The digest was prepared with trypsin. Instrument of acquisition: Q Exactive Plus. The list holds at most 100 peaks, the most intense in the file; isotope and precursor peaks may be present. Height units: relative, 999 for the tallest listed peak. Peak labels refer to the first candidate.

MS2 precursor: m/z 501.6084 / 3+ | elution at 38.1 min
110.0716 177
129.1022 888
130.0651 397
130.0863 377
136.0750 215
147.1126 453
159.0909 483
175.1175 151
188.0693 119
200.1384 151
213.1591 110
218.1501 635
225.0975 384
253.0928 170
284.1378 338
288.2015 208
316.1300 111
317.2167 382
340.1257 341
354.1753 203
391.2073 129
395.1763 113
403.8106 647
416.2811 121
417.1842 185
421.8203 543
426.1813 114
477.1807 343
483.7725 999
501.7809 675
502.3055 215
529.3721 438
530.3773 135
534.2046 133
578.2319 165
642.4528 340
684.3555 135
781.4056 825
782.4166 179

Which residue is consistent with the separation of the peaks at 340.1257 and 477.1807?
Measured gap 137.0550 versus residue mass 137.0589: a match to histidine (H).

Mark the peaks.
147.1126 -> y1 +K, 218.1501 -> y2 +A, 317.2167 -> y3 +V, 416.2811 -> y4 +V, 529.3721 -> y5 +I, 642.4528 -> y6 +I, 253.0928 -> b2 +DH, 340.1257 -> b3 +S, 477.1807 -> b4 +H, 578.2319 -> b5 +T, 129.1022 -> y1-18, 130.0863 -> y1-17, 200.1384 -> y2-18, 225.0975 -> a2, 213.1591 -> internal-IV, 284.1378 -> internal-PW, 110.0716 -> imm H, 159.0909 -> imm W, 530.3773 -> y5 iso1

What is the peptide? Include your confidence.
{"DHSHTPWIIVVAK": "99%"}

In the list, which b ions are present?
b2, b3, b4 and b5.

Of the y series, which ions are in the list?
y1, y2, y3, y4, y5 and y6.

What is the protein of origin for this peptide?
NEDD8-activating enzyme E1 regulatory subunit (nae1, Q6NTW6), residues 207 to 219 (not unique: other genes encoding it, 1).